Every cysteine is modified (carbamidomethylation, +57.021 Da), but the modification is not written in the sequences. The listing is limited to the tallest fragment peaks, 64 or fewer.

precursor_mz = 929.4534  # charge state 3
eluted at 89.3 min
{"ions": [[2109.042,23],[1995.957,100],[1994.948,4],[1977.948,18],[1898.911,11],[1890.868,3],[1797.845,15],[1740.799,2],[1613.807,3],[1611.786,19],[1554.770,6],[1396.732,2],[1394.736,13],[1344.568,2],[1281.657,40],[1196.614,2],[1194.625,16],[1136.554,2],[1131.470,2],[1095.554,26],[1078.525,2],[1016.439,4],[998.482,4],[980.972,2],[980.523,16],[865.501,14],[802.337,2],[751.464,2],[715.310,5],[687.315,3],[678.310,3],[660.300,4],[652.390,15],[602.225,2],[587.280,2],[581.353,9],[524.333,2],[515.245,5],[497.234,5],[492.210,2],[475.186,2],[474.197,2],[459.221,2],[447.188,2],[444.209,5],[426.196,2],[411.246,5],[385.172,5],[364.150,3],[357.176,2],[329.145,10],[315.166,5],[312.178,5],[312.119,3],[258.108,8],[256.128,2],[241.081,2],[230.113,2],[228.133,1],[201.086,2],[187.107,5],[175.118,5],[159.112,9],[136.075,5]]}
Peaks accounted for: 175.118 = y1, 312.178 = y2, 411.246 = y3, 524.333 = y4, 581.353 = y5, 652.390 = y6, 751.464 = y7, 865.501 = y8, 980.523 = y9, 1095.554 = y10, 1194.625 = y11, 1281.657 = y12, 1394.736 = y13, 1554.770 = y14, 1611.786 = y15, 1797.845 = y17, 1898.911 = y18, 1995.957 = y19, 998.482 = y19^2, 2109.042 = y20, 1136.554 = y21^2, 187.107 = b2, 315.166 = b3, 444.209 = b4, 515.245 = b5, 678.310 = b6, 1078.525 = y10-NH3, 1977.948 = y19-H2O, 426.196 = b4-H2O, 497.234 = b5-H2O, 660.300 = b6-H2O, 159.112 = a2, 201.086 = int EA, 228.133 = int VQ, 230.113 = int QE-CO, 256.128 = int PTG, 258.108 = int QE, 329.145 = int QEA, 357.176 = int VQE, 364.150 = int EAY, 385.172 = int PTGE, 492.210 = int QEAY, 602.225 = int PTGEGC, 136.075 = Imm-Y
Match: SVQEAYLPTGEGCLSVDDNVAGLVHR
Confidence: 99%
Modified residues: only the fixed ones; Elemental formula: C118H188N34O42S; Calculated mass: 2785.3341 Da; Explained intensity: 90%; Backbone bonds with an ion: 23 of 25; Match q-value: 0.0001; Observed mass: 2785.338 Da; Peptide ends: one end was not made by the enzyme; Residues the ladder does not order: S1-V2, G10-E11

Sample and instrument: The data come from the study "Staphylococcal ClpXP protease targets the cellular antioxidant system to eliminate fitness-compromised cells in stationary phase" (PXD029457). Sample from Staphylococcus aureus. Proteins were subjected to digestion with trypsin. Which instrument? Orbitrap Fusion Lumos.